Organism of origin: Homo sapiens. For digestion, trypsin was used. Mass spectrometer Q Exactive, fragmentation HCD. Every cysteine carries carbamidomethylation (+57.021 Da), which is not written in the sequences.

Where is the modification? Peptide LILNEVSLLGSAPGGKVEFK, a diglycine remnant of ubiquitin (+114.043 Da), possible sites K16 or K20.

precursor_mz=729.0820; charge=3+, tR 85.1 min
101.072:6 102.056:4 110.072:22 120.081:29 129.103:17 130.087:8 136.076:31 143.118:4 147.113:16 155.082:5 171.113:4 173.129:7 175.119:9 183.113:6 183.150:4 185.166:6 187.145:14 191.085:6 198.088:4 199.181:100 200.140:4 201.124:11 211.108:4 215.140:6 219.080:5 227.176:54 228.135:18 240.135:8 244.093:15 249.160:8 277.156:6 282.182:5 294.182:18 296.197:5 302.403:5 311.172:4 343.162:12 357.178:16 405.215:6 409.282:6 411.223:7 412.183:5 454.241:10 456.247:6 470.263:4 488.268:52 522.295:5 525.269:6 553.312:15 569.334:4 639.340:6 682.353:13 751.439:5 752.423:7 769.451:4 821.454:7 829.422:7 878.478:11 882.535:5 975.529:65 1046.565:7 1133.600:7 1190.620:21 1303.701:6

Site = K16; peptide = LILNEVSLLGSAPGGK(+114.04)VEFK. When tested against y1 at 147.113, y2 at 294.182 and y4 at 522.295, the placement at K16 holds and the placement at K20 does not.

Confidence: 99%
Peak annotations: {"102.06": "E immonium", "120.08": "F immonium", "129.10": "y1-H2O", "130.09": "y1-NH3", "143.12": "internal LG-CO", "147.11": "y1", "155.08": "internal PG", "171.11": "internal LG", "173.13": "internal SL-CO", "183.11": "internal SL-H2O", "199.18": "a2", "200.14": "internal LN-CO", "201.12": "internal SL", "227.18": "b2", "228.14": "internal LN", "244.09": "internal NE", "277.16": "y2-NH3", "294.18": "y2", "343.16": "internal NEV", "357.18": "internal LNE", "405.22": "y3-H2O", "454.24": "internal PGGK(+114.04)", "456.25": "internal LNEV", "470.26": "internal ILNE", "488.27": "y8++", "522.30": "y4", "553.31": "internal PGGK(+114.04)V", "682.35": "internal PGGK(+114.04)VE", "751.44": "b7-H2O", "769.45": "b7", "821.45": "y6", "878.48": "y7", "882.54": "b8", "975.53": "y8", "1046.57": "y9", "1133.60": "y10", "1190.62": "y11", "1303.70": "y12"}